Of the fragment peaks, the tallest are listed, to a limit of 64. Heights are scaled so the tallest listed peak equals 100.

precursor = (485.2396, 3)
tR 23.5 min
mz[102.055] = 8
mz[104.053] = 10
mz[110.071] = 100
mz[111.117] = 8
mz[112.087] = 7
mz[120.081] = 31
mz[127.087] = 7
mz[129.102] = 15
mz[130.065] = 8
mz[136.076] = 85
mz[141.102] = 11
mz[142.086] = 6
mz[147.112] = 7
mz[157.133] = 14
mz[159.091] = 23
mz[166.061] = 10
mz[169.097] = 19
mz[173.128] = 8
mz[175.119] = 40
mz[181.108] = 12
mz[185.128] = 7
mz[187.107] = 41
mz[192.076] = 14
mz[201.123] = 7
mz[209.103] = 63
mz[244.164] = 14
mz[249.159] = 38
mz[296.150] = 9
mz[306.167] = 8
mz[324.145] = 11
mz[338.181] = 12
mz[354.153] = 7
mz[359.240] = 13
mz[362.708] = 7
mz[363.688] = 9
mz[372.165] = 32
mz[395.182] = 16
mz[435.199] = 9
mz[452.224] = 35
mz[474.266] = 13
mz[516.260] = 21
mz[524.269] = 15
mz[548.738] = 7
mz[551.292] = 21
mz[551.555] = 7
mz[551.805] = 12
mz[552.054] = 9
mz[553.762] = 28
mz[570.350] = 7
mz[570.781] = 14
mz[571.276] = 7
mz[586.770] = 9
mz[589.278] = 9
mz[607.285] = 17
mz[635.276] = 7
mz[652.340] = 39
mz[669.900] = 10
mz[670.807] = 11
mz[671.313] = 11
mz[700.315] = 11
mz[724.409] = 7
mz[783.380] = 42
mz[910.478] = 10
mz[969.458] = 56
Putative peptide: LYAHWMTVNYR
Certainty: near certain, 99%
Modifications: none; Elemental formula: C68H96N18O16S; Calculated mass: 1452.6972 Da; Mass error: -0.2 ppm; Matched intensity: 62%; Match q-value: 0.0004; From protein: GDP-mannose 4,6-dehydratase (gmd, O85352); Species: Caulobacter vibrioides; Precursor neutral mass: 1452.697 Da; Order not fixed by the main ion series: none
Peak identities: Imm-H 110.07; Imm-Y 136.08; int AH 209.10; y7 969.46; y6 783.38; y1 175.12; y5 652.34; a2 249.16; y3 452.22; int YAH 372.17; y8²⁺ 553.76; Imm-W 159.09; y4 551.29; int AHW 395.18; int AH-CO 181.11; y2 338.18; y10²⁺ iso1 671.31; int HW 324.15; y10²⁺ 670.81; Imm-M 104.05; int HW-CO 296.15; y9²⁺ 589.28; y3-NH3 435.20; int TV-CO 173.13; int TV 201.12; Imm-R-NH3 112.09

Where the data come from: Biological source: Caulobacter vibrioides NA1000. Sample details: strain: NA1000; material: cells; genotype: wild type; time: exponential phase; medium: PYE; extract: SCX fraction, IMAC phosphopeptide enrichment. The peptides come from proteins digested with trypsin. Note that the data were acquired on Q Exactive with HCD fragmentation.